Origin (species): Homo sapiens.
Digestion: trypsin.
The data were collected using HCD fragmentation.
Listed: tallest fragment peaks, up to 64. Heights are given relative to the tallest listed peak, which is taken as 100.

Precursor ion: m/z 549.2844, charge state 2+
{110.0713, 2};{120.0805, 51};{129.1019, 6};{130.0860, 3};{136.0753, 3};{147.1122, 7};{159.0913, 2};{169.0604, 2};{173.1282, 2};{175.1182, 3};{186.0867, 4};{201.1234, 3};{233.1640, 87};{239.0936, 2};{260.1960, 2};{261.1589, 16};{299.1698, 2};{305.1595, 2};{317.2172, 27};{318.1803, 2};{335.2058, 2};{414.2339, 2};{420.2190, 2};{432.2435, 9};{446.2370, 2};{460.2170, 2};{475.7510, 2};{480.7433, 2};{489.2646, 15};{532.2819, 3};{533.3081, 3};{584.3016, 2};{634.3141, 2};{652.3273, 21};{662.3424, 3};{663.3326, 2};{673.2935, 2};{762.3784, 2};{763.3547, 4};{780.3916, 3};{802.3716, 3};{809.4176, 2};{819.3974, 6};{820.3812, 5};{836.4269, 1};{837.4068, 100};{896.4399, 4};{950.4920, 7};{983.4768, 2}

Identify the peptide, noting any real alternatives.
1) FIGQYGN(deam)GLK [very high]

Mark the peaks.
147.1122 y1, 260.1960 y2, 317.2172 y3, 432.2435 y4, 489.2646 y5, 652.3273 y6, 780.3916 y7, 837.4068 y8, 950.4920 y9, 475.7510 y9²⁺, 261.1589 b2, 318.1803 b3, 446.2370 b4, 129.1019 y1-H2O, 130.0860 y1-NH3, 414.2339 y4-H2O, 820.3812 y8-NH3, 233.1640 a2, 186.0867 int. GQ, 299.1698 int. IGQ, 120.0805 immonium F, 136.0753 immonium Y

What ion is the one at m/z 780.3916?
m/z 780.3916 is due to y7, that is, the last 7 residues (QYGNGLK), charge 1+.

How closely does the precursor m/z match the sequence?
The theoretical m/z is 549.2849, which gives an error of -1.0 ppm.